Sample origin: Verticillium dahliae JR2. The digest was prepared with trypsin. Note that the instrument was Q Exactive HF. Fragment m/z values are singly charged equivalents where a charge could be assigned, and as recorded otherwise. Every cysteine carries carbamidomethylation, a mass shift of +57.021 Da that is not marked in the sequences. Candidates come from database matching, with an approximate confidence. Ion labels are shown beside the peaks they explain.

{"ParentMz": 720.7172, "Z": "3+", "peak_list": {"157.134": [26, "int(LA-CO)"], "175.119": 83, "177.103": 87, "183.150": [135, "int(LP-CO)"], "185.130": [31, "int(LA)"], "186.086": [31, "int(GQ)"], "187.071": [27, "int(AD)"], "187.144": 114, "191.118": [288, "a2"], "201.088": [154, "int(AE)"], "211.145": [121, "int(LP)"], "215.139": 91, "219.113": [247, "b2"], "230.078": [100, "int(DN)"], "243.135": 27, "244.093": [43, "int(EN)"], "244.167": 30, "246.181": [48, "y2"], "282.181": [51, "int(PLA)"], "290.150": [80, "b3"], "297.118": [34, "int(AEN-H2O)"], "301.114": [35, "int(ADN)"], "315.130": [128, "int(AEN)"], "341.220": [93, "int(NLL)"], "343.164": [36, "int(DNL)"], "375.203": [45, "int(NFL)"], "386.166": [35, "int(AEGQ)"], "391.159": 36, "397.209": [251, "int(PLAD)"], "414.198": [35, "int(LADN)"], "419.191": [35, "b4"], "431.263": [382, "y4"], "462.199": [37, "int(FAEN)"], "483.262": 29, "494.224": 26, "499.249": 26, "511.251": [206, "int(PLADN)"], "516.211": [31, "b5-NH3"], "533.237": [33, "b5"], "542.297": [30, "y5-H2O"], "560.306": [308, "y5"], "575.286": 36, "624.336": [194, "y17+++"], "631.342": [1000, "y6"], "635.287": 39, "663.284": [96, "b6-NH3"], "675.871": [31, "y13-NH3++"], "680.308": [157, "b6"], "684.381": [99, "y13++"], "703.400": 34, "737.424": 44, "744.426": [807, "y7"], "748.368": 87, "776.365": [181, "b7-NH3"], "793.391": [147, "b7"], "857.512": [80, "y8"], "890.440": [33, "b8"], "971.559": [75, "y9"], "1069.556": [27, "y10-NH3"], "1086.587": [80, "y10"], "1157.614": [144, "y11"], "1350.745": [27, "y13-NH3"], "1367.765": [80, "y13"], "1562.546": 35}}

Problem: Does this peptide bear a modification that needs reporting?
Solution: No modifications to list.

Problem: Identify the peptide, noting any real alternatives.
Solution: AFAENFLPLADNLLAEGQVK
P(correct): 99%